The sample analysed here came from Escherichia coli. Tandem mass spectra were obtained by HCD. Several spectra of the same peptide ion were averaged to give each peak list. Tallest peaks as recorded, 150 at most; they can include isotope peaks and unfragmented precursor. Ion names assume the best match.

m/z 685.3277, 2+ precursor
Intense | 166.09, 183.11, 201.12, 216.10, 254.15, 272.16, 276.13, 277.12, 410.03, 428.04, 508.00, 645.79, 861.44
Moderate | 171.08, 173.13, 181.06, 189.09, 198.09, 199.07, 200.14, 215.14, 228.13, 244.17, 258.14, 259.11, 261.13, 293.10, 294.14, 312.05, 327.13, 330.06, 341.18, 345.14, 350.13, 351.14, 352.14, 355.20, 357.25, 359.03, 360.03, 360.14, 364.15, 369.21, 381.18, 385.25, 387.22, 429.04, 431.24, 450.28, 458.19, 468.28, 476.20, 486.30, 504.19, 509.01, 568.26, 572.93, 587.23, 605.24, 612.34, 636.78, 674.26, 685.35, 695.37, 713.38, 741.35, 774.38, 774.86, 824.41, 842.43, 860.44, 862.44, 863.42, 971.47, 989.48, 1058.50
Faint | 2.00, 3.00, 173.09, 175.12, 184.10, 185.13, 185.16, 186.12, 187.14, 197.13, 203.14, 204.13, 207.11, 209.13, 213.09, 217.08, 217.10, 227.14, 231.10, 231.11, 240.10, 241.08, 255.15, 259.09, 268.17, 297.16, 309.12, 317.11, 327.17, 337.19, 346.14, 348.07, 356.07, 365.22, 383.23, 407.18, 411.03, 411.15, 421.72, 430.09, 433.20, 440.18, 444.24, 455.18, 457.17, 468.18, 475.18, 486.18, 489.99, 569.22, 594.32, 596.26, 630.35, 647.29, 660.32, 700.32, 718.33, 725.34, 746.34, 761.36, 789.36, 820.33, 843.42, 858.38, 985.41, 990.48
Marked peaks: y1+ = 166.09, a2+ = 173.13, b2-H2O+ = 183.11, b2+ = 201.12, a3+ = 244.17, b3-H2O+ = 254.15, b3-H2O+ isotope = 255.15, b3+ = 272.16, y2-H2O+ = 276.13, y2-NH3+ = 277.12, y2+ = 294.14, internal-ESQ-H2O = 327.13, internal-ESQ = 345.14, internal-ESQ isotope = 346.14, a4+ = 357.25, internal-TEE = 360.14, y3-NH3+ = 364.15, y3+ = 381.18, b4+ = 385.25, internal-TALT = 387.22, b5-H2O+ = 468.28, b5+ = 486.30, b7-H2O+ = 612.34, b7+ = 630.35, b8-H2O+ = 713.38, b9-H2O+ = 842.43, b9+ = 860.44, b10-H2O+ = 971.47, y9+ = 985.41, b10+ = 989.48, b10+ isotope = 990.48, b11-H2O+ = 1058.50
Matches:
1) VTALTGSTEESQF (confidence 0.99)
Intensity explained: 36%
Bonds covered: 9 of 12
Protein: Isocitrate lyase (aceA, P0A9G6)
Order not fixed by the main ion series: V1-T2, G6-S7, T8-E9